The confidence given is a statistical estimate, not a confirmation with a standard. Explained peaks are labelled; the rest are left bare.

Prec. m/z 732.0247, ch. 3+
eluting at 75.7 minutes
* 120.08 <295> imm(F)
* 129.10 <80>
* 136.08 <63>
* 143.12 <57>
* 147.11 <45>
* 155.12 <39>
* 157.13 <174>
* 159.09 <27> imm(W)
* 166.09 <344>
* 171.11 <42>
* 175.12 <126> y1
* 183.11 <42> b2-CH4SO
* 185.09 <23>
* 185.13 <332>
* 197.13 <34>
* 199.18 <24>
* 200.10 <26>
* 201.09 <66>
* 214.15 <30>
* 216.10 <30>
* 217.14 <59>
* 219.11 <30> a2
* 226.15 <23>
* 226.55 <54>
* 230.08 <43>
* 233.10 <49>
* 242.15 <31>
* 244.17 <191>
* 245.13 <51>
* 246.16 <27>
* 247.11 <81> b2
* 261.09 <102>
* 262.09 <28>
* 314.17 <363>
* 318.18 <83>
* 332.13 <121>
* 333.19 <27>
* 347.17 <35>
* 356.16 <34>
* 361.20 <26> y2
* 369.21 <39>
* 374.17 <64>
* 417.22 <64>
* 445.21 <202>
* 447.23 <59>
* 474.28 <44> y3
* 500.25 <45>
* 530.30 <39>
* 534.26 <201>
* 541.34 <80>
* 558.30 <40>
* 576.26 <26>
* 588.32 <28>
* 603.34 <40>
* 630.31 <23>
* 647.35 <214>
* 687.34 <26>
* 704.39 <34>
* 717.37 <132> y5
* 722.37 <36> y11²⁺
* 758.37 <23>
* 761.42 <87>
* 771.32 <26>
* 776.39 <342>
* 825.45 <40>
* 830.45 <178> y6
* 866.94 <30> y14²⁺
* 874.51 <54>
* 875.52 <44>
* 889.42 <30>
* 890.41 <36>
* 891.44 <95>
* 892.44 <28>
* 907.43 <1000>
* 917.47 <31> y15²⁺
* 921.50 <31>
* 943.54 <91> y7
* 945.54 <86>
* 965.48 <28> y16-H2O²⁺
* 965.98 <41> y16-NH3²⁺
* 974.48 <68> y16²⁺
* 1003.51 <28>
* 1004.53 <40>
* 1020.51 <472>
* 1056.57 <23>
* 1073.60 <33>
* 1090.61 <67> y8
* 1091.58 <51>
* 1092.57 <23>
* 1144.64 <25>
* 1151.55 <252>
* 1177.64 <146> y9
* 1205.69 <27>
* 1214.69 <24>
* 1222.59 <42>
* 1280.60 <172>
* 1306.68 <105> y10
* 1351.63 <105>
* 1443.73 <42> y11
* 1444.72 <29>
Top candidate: VM(ox)NTSTTHESFIINEIWR, probability 0.99
Modified residues: oxidation on M2
Chemical formula: C96H148N26O31S
Calculated mass: 2193.0525 Da
Precursor error: -0.1 ppm
Intensity explained: 19%
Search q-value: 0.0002
Organism: Fervidobacterium pennivorans
Neutral mass: 2193.052 Da
Residues whose order the peaks leave open: V1-M2, S5-T7, N14-E15
Likely interfering peptide: IAEMIMELSNSAR (2+), giving 185.13 [b2], 246.16 [y2], 314.17 [b3], 333.19 [y3], 445.21 [b4], 447.23 [y4], 534.26 [y5], 558.30 [b5], 647.35 [y6], 776.39 [y7], 907.43 [y8], 1020.51 [y9], 1151.55 [y10], 1280.60 [y11], 1351.63 [y12]

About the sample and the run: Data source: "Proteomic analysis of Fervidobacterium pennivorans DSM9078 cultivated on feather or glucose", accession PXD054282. The sample comes from Fervidobacterium pennivorans DSM 9078. Experimental condition: strain: DSM 9078; genome: CP003260. Peptides were produced with trypsin as the protease. The mass spectrometer was Orbitrap Exploris 480.